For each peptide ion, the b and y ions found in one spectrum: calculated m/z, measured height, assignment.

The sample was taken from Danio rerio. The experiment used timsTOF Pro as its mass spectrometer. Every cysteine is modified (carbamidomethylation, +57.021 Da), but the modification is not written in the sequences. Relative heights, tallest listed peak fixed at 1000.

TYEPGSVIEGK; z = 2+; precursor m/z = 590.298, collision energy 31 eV
[265.118, 74] <b2>
[333.177, 185] <y3>
[394.161, 506] <b3>
[446.261, 871] <y4>
[545.329, 469] <y5>
[632.361, 173] <y6>
[689.383, 432] <y7>
[786.436, 1000] <y8>
[915.478, 216] <y9>

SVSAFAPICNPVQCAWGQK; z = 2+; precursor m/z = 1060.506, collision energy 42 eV
[275.171, 288] <y2>
[332.193, 475] <y3>
[345.177, 675] <b4>
[492.245, 112] <b5>
[518.272, 325] <y4>
[563.282, 612] <b6>
[589.309, 112] <y5>
[660.335, 112] <b7>
[749.340, 350] <y6>
[877.398, 112] <y7>
[933.450, 337] <b9>
[976.467, 112] <y8>
[1047.493, 112] <b10>
[1073.520, 1000] <y9>
[1347.593, 238] <y11>
[1557.730, 150] <y13>

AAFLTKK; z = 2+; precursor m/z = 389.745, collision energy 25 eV
[275.208, 295] <y2>
[290.150, 231] <b3>
[376.255, 413] <y3>
[489.340, 1000] <y4>
[636.408, 542] <y5>
[707.445, 125] <y6>

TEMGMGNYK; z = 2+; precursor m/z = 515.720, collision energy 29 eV
[231.098, 290] <b2>
[310.176, 549] <y2>
[419.159, 182] <b4>
[424.219, 308] <y3>
[481.241, 686] <y4>
[607.221, 108] <b6>
[612.281, 437] <y5>
[669.302, 1000] <y6>
[721.264, 133] <b7>
[800.343, 888] <y7>
[929.386, 91] <y8>

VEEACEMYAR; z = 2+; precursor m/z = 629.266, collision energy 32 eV
[229.118, 359] <b2>
[246.156, 78] <y2>
[358.161, 508] <b3>
[409.219, 328] <y3>
[429.198, 406] <b4>
[540.260, 625] <y4>
[589.229, 172] <b5>
[669.302, 1000] <y5>
[718.271, 250] <b6>
[829.333, 461] <y6>
[900.370, 469] <y7>
[1029.413, 70] <y8>
[1158.455, 172] <y9>

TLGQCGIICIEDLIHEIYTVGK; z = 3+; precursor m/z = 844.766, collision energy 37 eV
[272.160, 318] <b3>
[404.250, 864] <y4>
[567.314, 197] <y5>
[680.398, 364] <y6>
[730.355, 318] <b7>
[845.429, 803] <y14++>
[901.971, 348] <y15++>
[946.499, 1000] <y8>
[958.514, 727] <y16++>
[987.024, 651] <y17++>
[1059.583, 939] <y9>
[1067.040, 591] <y18++>
[1116.554, 136] <b10>
[1159.580, 712] <y20++>

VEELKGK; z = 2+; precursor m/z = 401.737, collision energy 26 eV
[204.134, 122] <y2>
[229.118, 102] <b2>
[332.229, 646] <y3>
[358.161, 297] <b3>
[445.313, 695] <y4>
[574.356, 972] <y5>
[599.340, 154] <b5>
[656.361, 37] <b6>
[703.398, 1000] <y6>

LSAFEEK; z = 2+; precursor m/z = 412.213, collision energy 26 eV
[272.160, 122] <b3>
[276.155, 339] <y2>
[405.198, 330] <y3>
[552.266, 521] <y4>
[623.304, 360] <y5>
[710.336, 1000] <y6>

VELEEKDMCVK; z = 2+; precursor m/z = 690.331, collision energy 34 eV
[229.118, 740] <b2>
[342.202, 630] <b3>
[406.212, 575] <y3>
[471.245, 493] <b4>
[537.252, 301] <y4>
[600.288, 343] <b5>
[652.279, 726] <y5>
[728.383, 123] <b6>
[780.374, 1000] <y6>
[843.409, 384] <b7>
[909.417, 644] <y7>
[974.450, 123] <b8>
[1038.459, 562] <y8>
[1134.481, 343] <b9>
[1151.543, 260] <y9>
[1233.549, 343] <b10>

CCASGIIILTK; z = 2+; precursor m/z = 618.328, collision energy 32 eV
[248.160, 174] <y2>
[321.069, 337] <b2>
[361.245, 1000] <y3>
[392.106, 342] <b3>
[474.329, 364] <y4>
[479.138, 163] <b4>
[536.159, 245] <b5>
[587.413, 207] <y5>
[649.243, 234] <b6>
[700.497, 136] <y6>
[757.518, 212] <y7>
[762.327, 190] <b7>
[844.550, 321] <y8>
[875.411, 109] <b8>
[915.587, 424] <y9>
[988.495, 49] <b9>
[1075.618, 207] <y10>
[1089.543, 65] <b10>

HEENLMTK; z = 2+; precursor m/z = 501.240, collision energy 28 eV
[248.160, 153] <y2>
[267.109, 65] <b2>
[379.201, 263] <y3>
[396.151, 309] <b3>
[492.285, 76] <y4>
[510.194, 513] <b4>
[606.328, 68] <y5>
[623.278, 1000] <b5>
[735.371, 312] <y6>
[754.319, 178] <b6>
[855.367, 102] <b7>
[864.413, 249] <y7>

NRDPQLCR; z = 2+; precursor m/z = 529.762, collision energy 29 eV
[386.178, 841] <b3>
[448.234, 451] <y3>
[483.231, 451] <b4>
[576.292, 585] <y4>
[611.290, 573] <b5>
[673.345, 1000] <y5>
[724.374, 293] <b6>
[788.372, 390] <y6>
[884.404, 122] <b7>
[944.473, 256] <y7>